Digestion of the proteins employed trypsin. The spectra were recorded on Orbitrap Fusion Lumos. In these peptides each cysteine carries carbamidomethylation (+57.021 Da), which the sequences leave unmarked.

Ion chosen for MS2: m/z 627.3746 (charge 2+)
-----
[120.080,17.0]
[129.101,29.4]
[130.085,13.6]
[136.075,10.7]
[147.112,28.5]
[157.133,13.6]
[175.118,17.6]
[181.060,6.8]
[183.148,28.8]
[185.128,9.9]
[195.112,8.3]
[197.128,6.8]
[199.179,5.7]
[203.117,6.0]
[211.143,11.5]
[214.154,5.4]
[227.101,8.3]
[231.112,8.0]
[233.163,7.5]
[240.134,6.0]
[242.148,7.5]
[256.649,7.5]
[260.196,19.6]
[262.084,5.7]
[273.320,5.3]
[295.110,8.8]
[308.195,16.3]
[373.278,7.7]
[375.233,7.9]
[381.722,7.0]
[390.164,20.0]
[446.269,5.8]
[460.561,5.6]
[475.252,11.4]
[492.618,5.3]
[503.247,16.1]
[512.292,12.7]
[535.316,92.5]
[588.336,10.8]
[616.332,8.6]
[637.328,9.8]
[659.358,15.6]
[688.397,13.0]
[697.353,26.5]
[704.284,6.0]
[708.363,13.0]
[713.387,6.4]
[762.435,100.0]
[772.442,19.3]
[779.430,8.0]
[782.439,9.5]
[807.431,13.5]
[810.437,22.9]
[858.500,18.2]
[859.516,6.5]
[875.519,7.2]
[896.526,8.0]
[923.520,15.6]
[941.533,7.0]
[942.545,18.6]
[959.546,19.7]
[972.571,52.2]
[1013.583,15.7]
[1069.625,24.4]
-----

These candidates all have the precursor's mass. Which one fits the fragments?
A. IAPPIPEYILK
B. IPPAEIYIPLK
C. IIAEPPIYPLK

It's A: IAPPIPEYILK.

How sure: 0.99
Labelled peaks:
147.112  y1
260.196  y2
373.278  y3
762.435  y6
381.722  y6 2+
875.519  y7
972.571  y8
1069.625  y9
535.316  y9 2+
185.128  b2
129.101  y1-H2O
130.085  y1-NH3
858.500  y7-NH3
157.133  a2
183.148  internal PI-CO
195.112  internal PP
211.143  internal PI
227.101  internal PE
308.195  internal PPI
390.164  internal PEY
503.247  internal IPEY
616.332  internal PEYIL
697.353  internal PPIPEY
713.387  internal PIPEYI
136.075  imm. Y